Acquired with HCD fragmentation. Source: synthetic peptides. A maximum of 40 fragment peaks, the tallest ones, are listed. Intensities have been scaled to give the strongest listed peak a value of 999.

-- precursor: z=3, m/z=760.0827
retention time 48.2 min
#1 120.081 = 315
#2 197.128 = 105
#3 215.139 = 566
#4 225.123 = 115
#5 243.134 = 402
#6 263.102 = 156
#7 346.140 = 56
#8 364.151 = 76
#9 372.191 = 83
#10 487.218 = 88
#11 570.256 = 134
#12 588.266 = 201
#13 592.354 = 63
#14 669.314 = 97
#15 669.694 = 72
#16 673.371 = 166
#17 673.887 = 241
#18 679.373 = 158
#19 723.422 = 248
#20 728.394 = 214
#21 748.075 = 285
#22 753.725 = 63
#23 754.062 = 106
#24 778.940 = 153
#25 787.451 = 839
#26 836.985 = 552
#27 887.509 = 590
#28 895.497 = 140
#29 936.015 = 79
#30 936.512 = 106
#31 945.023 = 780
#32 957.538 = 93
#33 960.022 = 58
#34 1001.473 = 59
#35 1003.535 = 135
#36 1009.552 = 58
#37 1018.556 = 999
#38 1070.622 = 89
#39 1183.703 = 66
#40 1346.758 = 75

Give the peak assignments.
728.394 is y6+; 957.538 is y8+ +TK; 1070.622 is y9+ +I; 1183.703 is y10+ +I; 592.354 is y10++; 1346.758 is y11+ +Y; 673.887 is y11++; 723.422 is y12++ +V; 787.451 is y13++ +Q; 836.985 is y14++ +V; 887.509 is y15++ +T; 945.023 is y16++ +D; 1018.556 is y17++ +F; 679.373 is y17+++; 243.134 is b2+ +EL; 1009.552 is b17++; 778.940 is y13-NH3++; 936.015 is y16-H2O++; 225.123 is b2-H2O+; 372.191 is b3-H2O+; 487.218 is b4-H2O+; 588.266 is b5-H2O+; 936.512 is b16-H2O++; 215.139 is a2+; 263.102 is int. FD; 346.140 is int. FDT-H2O; 364.151 is int. FDT; 120.081 is Imm-F

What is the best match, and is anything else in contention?
* ELFDTVQVYIITKPELQNK - confident